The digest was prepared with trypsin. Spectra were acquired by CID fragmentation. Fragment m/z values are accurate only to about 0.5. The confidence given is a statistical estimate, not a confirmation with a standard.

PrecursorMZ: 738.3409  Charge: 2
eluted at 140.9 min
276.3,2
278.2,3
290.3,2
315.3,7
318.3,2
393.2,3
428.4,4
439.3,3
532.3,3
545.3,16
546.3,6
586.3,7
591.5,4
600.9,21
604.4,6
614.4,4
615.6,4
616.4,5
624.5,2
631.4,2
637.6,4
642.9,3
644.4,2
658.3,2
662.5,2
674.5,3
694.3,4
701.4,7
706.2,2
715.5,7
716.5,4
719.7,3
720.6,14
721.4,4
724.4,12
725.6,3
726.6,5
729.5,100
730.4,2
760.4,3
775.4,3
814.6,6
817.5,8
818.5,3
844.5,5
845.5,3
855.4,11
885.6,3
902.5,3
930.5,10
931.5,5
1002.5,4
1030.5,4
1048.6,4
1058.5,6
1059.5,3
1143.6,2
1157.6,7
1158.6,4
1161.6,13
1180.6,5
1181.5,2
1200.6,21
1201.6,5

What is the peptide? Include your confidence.
QFPTFMSMIDMK
Assignment confidence: 0.99

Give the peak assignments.
278.2: y_2, 393.2: y_3, 724.4: y_6, 855.4: y_7, 1002.5: y_8, 1200.6: y_10, 600.9: y_10 2+, 276.3: b_2, 604.4: b_5-NH3, 1180.6: b_10-H2O, 729.5: parent-H2O 2+, 725.6: y_6 13C, 1201.6: y_10 13C

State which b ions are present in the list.
b2.

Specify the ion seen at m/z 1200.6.
Ion y_10 is the peak at m/z 1200.6: the last 10 residues (PTFMSMIDMK), charge 1+.